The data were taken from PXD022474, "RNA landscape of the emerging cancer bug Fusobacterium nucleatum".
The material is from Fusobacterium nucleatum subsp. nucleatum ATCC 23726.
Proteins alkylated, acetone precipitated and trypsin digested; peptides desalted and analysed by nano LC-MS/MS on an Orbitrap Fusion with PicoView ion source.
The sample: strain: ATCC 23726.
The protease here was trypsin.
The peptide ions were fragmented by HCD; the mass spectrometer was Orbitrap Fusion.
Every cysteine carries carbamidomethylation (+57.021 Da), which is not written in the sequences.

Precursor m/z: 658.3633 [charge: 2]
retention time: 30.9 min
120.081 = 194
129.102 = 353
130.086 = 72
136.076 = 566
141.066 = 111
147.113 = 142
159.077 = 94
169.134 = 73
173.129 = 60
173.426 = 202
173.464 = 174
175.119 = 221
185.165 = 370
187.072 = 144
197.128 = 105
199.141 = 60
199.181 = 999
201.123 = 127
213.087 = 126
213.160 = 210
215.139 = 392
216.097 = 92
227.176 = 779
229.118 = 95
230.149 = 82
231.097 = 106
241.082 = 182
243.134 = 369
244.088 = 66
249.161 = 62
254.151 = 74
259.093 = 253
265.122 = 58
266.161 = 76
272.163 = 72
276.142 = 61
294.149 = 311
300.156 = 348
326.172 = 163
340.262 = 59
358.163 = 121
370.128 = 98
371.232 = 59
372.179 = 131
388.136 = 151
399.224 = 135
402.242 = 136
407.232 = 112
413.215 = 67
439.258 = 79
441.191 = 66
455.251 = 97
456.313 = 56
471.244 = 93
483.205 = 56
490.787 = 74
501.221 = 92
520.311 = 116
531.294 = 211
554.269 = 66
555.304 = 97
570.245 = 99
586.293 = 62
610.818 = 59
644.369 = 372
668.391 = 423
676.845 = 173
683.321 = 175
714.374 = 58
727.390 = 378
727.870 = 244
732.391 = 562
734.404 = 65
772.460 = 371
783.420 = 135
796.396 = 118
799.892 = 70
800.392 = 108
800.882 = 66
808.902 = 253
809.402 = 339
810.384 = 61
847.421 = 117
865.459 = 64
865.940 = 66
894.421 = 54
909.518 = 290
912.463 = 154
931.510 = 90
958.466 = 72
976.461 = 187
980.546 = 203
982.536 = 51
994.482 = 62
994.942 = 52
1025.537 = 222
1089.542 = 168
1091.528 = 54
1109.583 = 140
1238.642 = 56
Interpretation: ILLEDPDLIM(ox)K, firm, 99%
Cleavages seen: 8 of 10
Protein: Periplasmic binding protein (HMPREF0397_0129, D5RA94)
Precursor neutral mass: 1314.712 Da
What each peak is: a2 (199.181), b2 (227.176), y6 (732.391), y1-H2O (129.102), y2 (294.149), y8 (976.461), y9 (1089.542), PDL internal (326.172), y8-CH4SO (912.463), y1 (147.113), y7-CH4SO (783.420), LED internal (358.163), b7 (796.396), y7 (847.421), y4 (520.311), y3 (407.232), LLED internal (471.244), y2-CH4SO (230.149), y1-NH3 (130.086), y8-H2O (958.466), PDLIM(ox) internal (586.293), b3 (340.262), y6-H2O (714.374)